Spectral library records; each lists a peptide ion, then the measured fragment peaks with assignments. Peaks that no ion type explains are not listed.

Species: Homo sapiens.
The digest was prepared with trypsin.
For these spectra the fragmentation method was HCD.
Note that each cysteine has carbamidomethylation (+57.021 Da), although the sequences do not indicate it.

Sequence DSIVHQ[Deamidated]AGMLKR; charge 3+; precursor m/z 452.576
- 110.072 | 377 [immonium H]
- 173.129 | 188 [int(SI-CO)]
- 175.071 | 307 [a2]
- 175.119 | 306 [y1]
- 201.123 | 180 [int(SI)]
- 203.066 | 152 [b2]
- 237.134 | 210 [int(VH)]
- 267.107 | 108 [int(HQ[Deamidated])]
- 298.139 | 147 [b3-H2O]
- 303.213 | 108 [y2]
- 414.233 | 111 [y11+++]
- 416.297 | 124 [y3]
- 471.252 | 999 [y8++]
- 520.787 | 612 [y9++]
- 577.331 | 227 [y10++]
- 604.361 | 145 [y5]
- 675.400 | 301 [y6]
- 804.439 | 449 [y7]
Match confidence: 0.99

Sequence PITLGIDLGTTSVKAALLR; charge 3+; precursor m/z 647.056
- 175.119 | 115 [y1]
- 183.149 | 999 [a2]
- 187.144 | 155 [int(IT-CO)]
- 211.144 | 420 [b2]
- 215.139 | 197 [int(IT)]
- 272.159 | 135 [int(TLG)]
- 286.139 | 131 [int(GID)]
- 294.180 | 142 [b3-H2O]
- 312.191 | 337 [b3]
- 399.223 | 77 [int(LGID)]
- 407.264 | 62 [b4-H2O]
- 472.325 | 70 [y4]
- 543.361 | 170 [y5]
- 558.839 | 143 [y11++]
- 615.381 | 210 [y12++]
- 641.052 | 126 [parent-H2O+++]
- 671.455 | 216 [y6]
- 672.894 | 253 [y13++]
- 710.409 | 49 [b7]
- 729.436 | 133 [y14++]
- 757.947 | 608 [y15++]
- 770.524 | 93 [y7]
- 814.488 | 224 [y16++]
- 856.009 | 98 [y17-H2O++]
- 857.552 | 149 [y8]
- 865.012 | 608 [y17++]
- 921.555 | 74 [y18++]
- 958.601 | 175 [y9]
- 1059.648 | 141 [y10]
- 1116.670 | 409 [y11]
- 1229.755 | 85 [y12]
- 1344.778 | 203 [y13]
Match confidence: 0.99